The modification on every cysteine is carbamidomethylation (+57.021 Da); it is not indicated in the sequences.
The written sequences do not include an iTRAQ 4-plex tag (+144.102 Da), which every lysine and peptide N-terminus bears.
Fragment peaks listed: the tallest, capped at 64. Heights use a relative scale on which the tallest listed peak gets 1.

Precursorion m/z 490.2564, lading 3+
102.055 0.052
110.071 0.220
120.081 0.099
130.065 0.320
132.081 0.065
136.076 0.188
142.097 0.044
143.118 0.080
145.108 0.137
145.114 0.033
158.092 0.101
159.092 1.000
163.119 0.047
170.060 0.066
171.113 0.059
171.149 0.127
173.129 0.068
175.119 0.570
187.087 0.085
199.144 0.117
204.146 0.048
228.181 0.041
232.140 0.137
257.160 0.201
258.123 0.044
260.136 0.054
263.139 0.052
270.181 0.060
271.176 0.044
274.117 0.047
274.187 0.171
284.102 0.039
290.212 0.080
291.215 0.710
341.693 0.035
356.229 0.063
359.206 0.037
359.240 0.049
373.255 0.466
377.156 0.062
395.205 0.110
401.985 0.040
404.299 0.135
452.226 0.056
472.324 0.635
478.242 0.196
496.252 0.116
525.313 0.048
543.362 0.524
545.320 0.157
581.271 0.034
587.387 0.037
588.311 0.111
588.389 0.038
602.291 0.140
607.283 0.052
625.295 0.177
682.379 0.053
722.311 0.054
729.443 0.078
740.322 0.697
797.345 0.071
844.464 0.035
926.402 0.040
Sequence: SYTEDWAVVVR
Reliability: very high
Also possible: nothing close
Mass error: -0.4 ppm; Cleavages seen: 10 of 10; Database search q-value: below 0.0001; Observed mass: 1467.747 Da; Order not fixed by the main ion series: none
Assigned peaks:
102.055	imm E
136.076	imm Y
143.118	internal AV-CO
145.108	cleaved tag
158.092	y1-NH3
159.092	imm W
171.113	internal AV
171.149	internal VV-CO
175.119	y1
199.144	internal VV
204.146	a1
232.140	b1
257.160	y2-NH3
258.123	internal WA
270.181	internal AVV
274.187	y2
356.229	y3-NH3
373.255	y3
395.205	b2
472.324	y4
478.242	b3-H2O
496.252	b3
543.362	y5
607.283	b4-H2O
625.295	b4
722.311	b5-H2O
729.443	y6
740.322	b5
844.464	y7
926.402	b6

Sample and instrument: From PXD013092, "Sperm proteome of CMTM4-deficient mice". The sample was prepared from Mus musculus. Recorded for this sample: material: sperm; itraq mix: Cmtm4 knockout and wild type. Protease used: trypsin. Tandem mass spectra were obtained on Q Exactive.